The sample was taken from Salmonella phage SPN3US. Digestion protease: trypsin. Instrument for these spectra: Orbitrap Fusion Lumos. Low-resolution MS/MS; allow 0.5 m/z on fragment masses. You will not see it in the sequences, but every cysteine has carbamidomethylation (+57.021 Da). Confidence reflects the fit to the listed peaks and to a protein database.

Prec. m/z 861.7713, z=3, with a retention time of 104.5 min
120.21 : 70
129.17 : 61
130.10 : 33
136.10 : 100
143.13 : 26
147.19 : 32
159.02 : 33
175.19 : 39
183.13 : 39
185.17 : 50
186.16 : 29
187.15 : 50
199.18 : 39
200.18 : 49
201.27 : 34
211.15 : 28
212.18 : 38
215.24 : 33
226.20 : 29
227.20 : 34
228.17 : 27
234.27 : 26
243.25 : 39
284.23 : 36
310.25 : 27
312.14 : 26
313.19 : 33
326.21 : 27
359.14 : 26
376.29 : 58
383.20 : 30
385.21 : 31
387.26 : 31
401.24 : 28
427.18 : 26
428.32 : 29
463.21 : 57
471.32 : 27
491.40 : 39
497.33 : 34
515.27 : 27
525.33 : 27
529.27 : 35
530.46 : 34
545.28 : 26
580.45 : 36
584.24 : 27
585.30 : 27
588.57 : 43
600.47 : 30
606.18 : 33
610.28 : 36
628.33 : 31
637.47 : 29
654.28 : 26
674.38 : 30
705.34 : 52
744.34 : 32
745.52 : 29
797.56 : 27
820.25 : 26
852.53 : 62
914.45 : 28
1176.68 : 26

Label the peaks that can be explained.
120.21 -> immonium F; 129.17 -> y1-H2O; 136.10 -> immonium Y; 147.19 -> y1; 159.02 -> b2; 234.27 -> y2; 428.32 -> b5; 491.40 -> y5; 515.27 -> b6; 600.47 -> a7; 606.18 -> y6; 628.33 -> b7; 637.47 -> y12-H2O²⁺; 705.34 -> y7; 820.25 -> y15²⁺; 852.53 -> y8; 1176.68 -> y11

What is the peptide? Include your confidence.
1) TGGVLSLVSMPSYDPNLFVDGISSK | very high, 99%

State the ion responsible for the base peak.
At m/z 136.10: immonium Y, corresponding to the immonium ion of tyrosine.

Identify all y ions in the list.
y1, y2, y5, y6, y7, y8, y11 and y15.